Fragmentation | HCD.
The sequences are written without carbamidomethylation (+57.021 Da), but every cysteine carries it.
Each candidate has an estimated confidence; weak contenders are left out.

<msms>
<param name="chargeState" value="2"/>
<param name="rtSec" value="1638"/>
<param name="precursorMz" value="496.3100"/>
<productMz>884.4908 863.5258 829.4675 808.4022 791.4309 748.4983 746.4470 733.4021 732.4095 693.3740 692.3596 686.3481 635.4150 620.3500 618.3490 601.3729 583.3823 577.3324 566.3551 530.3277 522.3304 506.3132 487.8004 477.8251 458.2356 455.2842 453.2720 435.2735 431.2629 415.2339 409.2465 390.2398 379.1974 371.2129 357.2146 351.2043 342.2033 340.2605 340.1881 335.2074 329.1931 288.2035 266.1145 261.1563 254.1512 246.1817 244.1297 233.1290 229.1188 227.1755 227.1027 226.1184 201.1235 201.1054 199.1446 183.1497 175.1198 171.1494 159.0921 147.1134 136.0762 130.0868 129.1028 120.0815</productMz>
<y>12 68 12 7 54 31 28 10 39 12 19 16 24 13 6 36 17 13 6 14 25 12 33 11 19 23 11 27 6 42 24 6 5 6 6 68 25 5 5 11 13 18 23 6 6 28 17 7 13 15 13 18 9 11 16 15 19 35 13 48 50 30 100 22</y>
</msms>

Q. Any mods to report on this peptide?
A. No modifications to list.

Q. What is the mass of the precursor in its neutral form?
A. With 1.00728 as the proton mass, (m/z − 1.00728) × 2 = 990.605 Da.

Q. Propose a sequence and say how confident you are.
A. KDIILYVK
Chance of being right: 90%

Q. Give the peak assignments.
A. 147.1134 is y1; 246.1817 is y2; 409.2465 is y3; 522.3304 is y4; 635.4150 is y5; 748.4983 is y6; 863.5258 is y7; 244.1297 is b2; 357.2146 is b3; 583.3823 is b5; 746.4470 is b6; 129.1028 is y1-H2O; 130.0868 is y1-NH3; 226.1184 is b2-H2O; 227.1027 is b2-NH3; 340.1881 is b3-NH3; 453.2720 is b4-NH3; 566.3551 is b5-NH3; 487.8004 is prec-NH3^2; 340.2605 is int(IIL); 342.2033 is int(DII); 390.2398 is int(ILY); 455.2842 is int(DIIL); 136.0762 is imm. Y

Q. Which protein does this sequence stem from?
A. eIF5-mimic protein 2 (BZW1, Q7L1Q6), residues 272 to 279.

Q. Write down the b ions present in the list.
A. b2, b3, b5 and b6.